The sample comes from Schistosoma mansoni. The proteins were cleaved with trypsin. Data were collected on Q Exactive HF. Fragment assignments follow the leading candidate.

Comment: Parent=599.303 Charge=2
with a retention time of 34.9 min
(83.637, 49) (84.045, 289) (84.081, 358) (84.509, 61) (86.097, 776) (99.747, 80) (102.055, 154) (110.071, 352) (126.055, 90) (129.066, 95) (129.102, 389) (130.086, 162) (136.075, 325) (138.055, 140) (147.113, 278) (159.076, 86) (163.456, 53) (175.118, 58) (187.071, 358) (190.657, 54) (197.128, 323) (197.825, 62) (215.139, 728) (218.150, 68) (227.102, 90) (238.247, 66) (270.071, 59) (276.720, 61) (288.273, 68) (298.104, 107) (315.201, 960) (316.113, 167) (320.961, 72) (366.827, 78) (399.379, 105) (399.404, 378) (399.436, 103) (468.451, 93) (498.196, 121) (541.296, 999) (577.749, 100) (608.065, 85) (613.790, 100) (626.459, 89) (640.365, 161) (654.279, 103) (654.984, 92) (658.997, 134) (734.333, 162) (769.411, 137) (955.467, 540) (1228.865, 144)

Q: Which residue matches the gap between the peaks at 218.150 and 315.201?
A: The gap is 97.051, which matches proline (P), residue mass 97.053.

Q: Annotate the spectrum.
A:
y1: 147.113
y2: 218.150
y3: 315.201
y5: 541.296
y6: 640.365
y7: 769.411
y9: 955.467
y1-H2O: 129.102
y1-NH3: 130.086
a1: 102.055
a2: 215.139
internal GE-CO: 159.076
internal GE: 187.071
internal VP: 197.128
internal PE: 227.102
internal GEE-H2O: 298.104
internal GEE: 316.113
immonium E-H2O: 84.045
immonium K-NH3: 84.081
immonium L/I: 86.097

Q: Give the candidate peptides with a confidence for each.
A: EIGEEVPEPAK
Certainty: near certain, 99%

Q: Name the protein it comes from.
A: Putative chromobox protein (G4VDS7), residues 104 to 114; the same sequence is also encoded elsewhere (other genes: 1).

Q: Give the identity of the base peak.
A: The m/z 541.296 peak is y5, meaning the last 5 residues (PEPAK), charge 1+.

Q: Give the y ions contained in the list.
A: y1, y2, y3, y5, y6, y7 and y9.

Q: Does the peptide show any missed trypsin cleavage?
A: None were missed.